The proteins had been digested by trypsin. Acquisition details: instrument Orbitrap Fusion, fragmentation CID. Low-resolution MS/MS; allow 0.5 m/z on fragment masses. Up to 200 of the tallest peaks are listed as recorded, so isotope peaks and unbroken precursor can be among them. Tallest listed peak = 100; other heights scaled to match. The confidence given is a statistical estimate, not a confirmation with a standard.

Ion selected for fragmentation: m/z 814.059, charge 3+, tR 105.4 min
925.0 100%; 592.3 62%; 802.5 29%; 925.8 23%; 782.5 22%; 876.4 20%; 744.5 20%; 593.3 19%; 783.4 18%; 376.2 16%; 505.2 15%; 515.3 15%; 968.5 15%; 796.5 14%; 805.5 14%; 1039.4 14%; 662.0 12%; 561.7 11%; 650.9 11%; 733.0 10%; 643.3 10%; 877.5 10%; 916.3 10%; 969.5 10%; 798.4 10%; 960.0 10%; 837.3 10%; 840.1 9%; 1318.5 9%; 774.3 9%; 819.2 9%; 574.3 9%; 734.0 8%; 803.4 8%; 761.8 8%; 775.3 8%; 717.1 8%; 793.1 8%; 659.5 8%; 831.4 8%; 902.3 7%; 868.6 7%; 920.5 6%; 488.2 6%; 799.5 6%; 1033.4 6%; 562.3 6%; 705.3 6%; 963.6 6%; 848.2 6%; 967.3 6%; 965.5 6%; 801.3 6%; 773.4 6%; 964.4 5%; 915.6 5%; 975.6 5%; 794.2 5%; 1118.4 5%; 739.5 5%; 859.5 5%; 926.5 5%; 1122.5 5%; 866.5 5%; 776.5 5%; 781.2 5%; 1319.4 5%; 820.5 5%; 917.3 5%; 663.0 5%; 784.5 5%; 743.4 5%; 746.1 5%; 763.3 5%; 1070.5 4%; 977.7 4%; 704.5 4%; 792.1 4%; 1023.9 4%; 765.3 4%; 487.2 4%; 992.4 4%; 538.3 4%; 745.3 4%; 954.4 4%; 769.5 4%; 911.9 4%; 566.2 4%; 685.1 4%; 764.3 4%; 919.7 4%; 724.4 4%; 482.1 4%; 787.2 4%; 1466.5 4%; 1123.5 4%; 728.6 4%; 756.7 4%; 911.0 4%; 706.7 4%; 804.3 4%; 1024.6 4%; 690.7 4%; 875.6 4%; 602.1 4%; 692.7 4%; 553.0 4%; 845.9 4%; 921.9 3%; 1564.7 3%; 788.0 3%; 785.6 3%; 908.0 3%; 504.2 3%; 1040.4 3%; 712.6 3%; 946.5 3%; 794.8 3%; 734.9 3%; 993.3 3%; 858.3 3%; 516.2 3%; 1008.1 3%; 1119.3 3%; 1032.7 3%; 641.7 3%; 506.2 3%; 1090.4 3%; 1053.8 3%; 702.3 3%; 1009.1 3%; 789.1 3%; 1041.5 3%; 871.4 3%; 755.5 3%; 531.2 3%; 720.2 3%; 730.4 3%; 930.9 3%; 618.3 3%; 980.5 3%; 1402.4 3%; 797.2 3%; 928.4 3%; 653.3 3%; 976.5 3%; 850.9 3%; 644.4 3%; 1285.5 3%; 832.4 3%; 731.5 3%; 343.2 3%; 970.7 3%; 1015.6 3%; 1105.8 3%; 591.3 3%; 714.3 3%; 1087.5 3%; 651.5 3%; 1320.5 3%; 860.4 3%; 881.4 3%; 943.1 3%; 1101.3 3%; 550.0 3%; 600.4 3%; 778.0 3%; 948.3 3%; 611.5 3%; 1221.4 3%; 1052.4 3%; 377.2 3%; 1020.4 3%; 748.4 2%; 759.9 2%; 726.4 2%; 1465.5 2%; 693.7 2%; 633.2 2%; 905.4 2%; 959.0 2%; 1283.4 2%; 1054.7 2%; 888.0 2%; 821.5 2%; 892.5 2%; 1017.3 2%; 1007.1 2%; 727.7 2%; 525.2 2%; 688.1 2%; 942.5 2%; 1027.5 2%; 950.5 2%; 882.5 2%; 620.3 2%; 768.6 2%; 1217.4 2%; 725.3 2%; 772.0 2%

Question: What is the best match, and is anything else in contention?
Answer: ENDENC[+57.0215]GPTTTVFVGNISEK[+229.1629] [near certain, 99%]

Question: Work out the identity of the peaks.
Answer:
* 376.2 = y1
* 377.2 = y1 M+1
* 505.2 = y2
* 506.2 = y2 M+1
* 561.7 = y8^2
* 574.3 = y3-18
* 592.3 = y3
* 593.3 = y3 M+1
* 650.9 = b12-18^2
* 662.0 = y10^2
* 705.3 = y4
* 774.3 = b14-18^2 or b14-17^2
* 802.5 = b15-18^2 or y13-18^2
* 819.2 = b7
* 840.1 = y14^2
* 876.4 = y6
* 877.5 = y6 M+1
* 916.3 = b8
* 917.3 = b8 M+1
* 925.0 = b17^2
* 968.5 = b18^2
* 975.6 = y7
* 976.5 = y7 M+1
* 1017.3 = b9
* 1118.4 = b10
* 1119.3 = b10 M+1
* 1122.5 = y8
* 1123.5 = y8 M+1
* 1318.5 = b12
* 1319.4 = b12 M+1
* 1465.5 = b13
* 1564.7 = b14

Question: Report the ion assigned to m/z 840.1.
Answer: m/z 840.1: y14^2, the last 14 residues (GPTTTVFVGNISEK), charge 2+.

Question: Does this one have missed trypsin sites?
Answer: No missed cleavages.

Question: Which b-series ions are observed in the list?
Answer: b7, b8, b9, b10, b12, b13, b14, b17 and b18.